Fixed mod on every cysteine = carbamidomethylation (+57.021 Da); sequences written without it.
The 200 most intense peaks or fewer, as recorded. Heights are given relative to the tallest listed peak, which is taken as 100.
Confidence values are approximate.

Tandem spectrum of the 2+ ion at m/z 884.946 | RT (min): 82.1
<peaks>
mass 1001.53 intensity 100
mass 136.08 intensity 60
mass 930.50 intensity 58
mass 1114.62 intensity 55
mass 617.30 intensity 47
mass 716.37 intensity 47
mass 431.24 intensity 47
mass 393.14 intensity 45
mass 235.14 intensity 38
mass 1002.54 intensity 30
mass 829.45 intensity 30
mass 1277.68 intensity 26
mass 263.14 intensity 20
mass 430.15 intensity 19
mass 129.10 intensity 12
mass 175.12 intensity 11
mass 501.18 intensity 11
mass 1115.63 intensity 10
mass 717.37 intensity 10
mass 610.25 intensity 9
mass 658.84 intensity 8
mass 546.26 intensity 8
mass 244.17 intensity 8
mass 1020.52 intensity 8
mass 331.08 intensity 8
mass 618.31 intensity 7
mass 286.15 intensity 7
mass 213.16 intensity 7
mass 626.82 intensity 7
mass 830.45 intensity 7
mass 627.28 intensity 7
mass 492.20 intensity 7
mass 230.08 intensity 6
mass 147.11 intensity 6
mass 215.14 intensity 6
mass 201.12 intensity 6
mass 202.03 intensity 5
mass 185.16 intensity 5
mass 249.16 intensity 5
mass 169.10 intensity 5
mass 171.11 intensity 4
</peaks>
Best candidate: VYNDYLATLVADQQR
Confidence in the match: 99%
Mods: none
Molecular formula: C78H121N21O26
Theoretical neutral mass: 1767.8792 Da
Share of listed intensity explained: 84%
Measured neutral mass: 1767.877 Da
Residues the ladder does not order: V1-Y2, N3-D4
Assigned peaks:
imm. Y: 136.08
int VA: 171.11
y1+: 175.12
int LV-CO: 185.16
int LV: 213.16
int TL: 215.14
int ND: 230.08
a2+: 235.14
b2+: 263.14
y2-NH3+: 286.15
int YND: 393.14
y3+: 431.24
b4+: 492.20
y4+: 546.26
y5+: 617.30
y6+: 716.37
y6+ isotope: 717.37
y7+: 829.45
y7+ isotope: 830.45
y8+: 930.50
y9+: 1001.53
y9+ isotope: 1002.54
y10+: 1114.62
y10+ isotope: 1115.63
y11+: 1277.68

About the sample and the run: For digestion, trypsin was used. MS instrument: Q Exactive.